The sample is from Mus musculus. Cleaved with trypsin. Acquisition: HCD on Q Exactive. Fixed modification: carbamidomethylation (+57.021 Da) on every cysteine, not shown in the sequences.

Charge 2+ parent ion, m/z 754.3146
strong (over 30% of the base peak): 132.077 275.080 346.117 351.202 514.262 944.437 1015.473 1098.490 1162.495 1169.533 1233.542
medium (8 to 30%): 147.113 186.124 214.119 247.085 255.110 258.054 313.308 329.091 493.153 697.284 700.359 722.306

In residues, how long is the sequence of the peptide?
13 residues.

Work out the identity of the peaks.
147.113,y1
351.202,y3
514.262,y4
700.359,y6
944.437,y8
1015.473,y9
1162.495,y10
1233.542,y11
697.284,y12++
275.080,b2
346.117,b3
493.153,b4
258.054,b2-NH3
329.091,b3-NH3
247.085,a2

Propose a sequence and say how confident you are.
NCAM[Oxidation]ADESVYGFK (0.99)

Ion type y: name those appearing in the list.
y1, y3, y4, y6, y8, y9, y10, y11 and y12.

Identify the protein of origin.
Titin (Ttn, A2ASS6), residues 2774 to 2786.